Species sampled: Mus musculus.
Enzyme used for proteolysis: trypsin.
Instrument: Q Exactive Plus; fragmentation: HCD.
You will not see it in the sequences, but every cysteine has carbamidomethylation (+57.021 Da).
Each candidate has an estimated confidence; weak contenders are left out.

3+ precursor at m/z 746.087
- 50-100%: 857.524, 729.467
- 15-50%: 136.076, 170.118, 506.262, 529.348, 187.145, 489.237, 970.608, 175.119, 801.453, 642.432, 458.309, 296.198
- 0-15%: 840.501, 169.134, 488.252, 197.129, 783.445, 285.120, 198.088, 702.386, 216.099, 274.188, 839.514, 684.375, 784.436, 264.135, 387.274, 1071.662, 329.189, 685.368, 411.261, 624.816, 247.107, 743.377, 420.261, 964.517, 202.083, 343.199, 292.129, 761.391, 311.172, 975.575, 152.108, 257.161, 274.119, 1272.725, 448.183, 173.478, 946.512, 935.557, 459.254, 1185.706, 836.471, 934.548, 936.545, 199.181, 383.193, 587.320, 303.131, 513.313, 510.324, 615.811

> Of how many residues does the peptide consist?
A total of 19 residues.

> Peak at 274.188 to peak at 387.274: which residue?
Between the peaks lies a gap of 113.086, matching leucine or isoleucine (L/I), for which the residue mass is 113.084.

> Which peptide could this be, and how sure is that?
QYK(hib)PVVYSNTIQSLAAIVR, probable, 90%

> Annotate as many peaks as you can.
- 136.08: Imm-Y
- 169.13: PV-CO internal
- 175.12: y1
- 197.13: PV internal
- 198.09: NT-H2O internal
- 202.08: SN internal
- 216.10: NT internal
- 257.16: y2-NH3
- 264.14: a2
- 274.12: b2-H2O
- 274.19: y2
- 285.12: SNT-H2O internal
- 292.13: b2
- 296.20: PVV internal
- 303.13: SNT internal
- 343.20: TIQ internal
- 387.27: y3
- 411.26: K(hib)PV internal
- 420.26: y8-H2O 2+
- 458.31: y4
- 488.25: b3-H2O
- 489.24: b3-NH3
- 506.26: b3
- 529.35: y5
- 624.82: b10-H2O 2+
- 642.43: y6
- 684.38: b5-H2O
- 702.39: b5
- 729.47: y7
- 783.45: b6-H2O
- 801.45: b6
- 839.51: y8-H2O
- 840.50: y8-NH3
- 857.52: y8
- 946.51: b7-H2O
- 964.52: b7
- 970.61: y9
- 1071.66: y10
- 1185.71: y11
- 1272.73: y12

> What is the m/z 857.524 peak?
At m/z 857.524: y8, corresponding to the last 8 residues (QSLAAIVR), charge 1+.

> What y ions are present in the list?
y1, y2, y3, y4, y5, y6, y7, y8, y9, y10, y11 and y12.